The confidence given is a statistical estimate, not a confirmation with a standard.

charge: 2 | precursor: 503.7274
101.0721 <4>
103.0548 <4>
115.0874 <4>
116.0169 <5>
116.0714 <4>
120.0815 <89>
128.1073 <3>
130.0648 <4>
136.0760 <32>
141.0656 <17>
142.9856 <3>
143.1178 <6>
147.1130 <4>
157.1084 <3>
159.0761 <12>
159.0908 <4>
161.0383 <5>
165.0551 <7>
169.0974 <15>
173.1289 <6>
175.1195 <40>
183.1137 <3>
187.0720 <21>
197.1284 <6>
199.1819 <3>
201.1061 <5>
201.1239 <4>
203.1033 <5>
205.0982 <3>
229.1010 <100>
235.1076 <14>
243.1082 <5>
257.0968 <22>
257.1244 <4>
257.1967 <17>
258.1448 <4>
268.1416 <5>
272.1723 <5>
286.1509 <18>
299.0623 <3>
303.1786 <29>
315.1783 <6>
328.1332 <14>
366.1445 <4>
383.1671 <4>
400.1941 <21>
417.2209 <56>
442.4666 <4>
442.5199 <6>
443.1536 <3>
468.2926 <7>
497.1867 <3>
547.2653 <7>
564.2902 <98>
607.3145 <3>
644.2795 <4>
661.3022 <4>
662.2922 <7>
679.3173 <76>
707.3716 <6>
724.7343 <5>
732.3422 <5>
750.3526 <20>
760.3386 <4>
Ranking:
#1 C(+39.99)LADFNQR - fair, 75%
Neutral mass: 1005.440 Da
Ions assigned: 101.0721 = imm(Q); 116.0169 = a1; 120.0815 = imm(F); 157.1084 = y1-H2O; 159.0761 = internal AD-CO; 175.1195 = y1; 187.0720 = internal AD; 229.1010 = a2; 243.1082 = internal NQ; 257.0968 = b2; 286.1509 = y2-NH3; 303.1786 = y2; 328.1332 = b3; 400.1941 = y3-NH3; 417.2209 = y3; 547.2653 = y4-NH3; 564.2902 = y4; 661.3022 = y5-H2O; 662.2922 = y5-NH3; 679.3173 = y5; 732.3422 = y6-H2O; 750.3526 = y6

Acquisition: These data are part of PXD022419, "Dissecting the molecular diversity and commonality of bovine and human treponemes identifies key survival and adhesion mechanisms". The sample: organism: Treponema sp. T19; material: cell pellet. Protease for the digest: trypsin. Tandem mass spectra were obtained on Q Exactive.